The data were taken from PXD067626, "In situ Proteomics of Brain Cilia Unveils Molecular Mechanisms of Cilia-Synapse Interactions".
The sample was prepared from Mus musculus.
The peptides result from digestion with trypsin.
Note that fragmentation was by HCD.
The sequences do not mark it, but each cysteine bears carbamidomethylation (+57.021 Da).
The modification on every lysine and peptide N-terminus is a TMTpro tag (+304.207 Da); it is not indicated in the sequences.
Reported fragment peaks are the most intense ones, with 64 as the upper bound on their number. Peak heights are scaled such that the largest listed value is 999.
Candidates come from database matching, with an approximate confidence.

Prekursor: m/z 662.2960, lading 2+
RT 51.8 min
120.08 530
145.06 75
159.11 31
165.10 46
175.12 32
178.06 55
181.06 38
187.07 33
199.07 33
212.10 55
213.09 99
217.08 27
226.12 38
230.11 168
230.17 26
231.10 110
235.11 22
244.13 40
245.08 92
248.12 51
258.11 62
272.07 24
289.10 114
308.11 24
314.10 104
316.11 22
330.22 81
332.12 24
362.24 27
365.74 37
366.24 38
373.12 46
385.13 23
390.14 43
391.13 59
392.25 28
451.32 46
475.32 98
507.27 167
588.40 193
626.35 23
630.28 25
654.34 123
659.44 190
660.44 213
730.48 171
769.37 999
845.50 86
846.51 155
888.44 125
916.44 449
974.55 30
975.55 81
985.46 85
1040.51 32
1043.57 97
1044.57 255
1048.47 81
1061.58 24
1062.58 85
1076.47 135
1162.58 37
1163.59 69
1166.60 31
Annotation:
120.08 → F immonium
230.11 → y2-H2O
231.10 → y2-NH3
248.12 → y2
289.10 → CQ internal
308.11 → FC internal
390.14 → y3-H2O
391.13 → y3-NH3
392.25 → b1
507.27 → b2
626.35 → a3
654.34 → b3
769.37 → b4
888.44 → a5
916.44 → b5
1048.47 → a6
1076.47 → b6
Candidate sequences: {"SDFDFCQT": "very strong, 99%"}
Modified residues: only the fixed ones
Bonds covered: 6 of 7
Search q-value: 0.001
Protein match: Threonine synthase-like 1 (Thnsl1, Q8BH55)
Precursor neutral mass: 1322.577 Da
Peptide ends: one end was not made by the enzyme
Residues whose order the peaks leave open: Q7-T8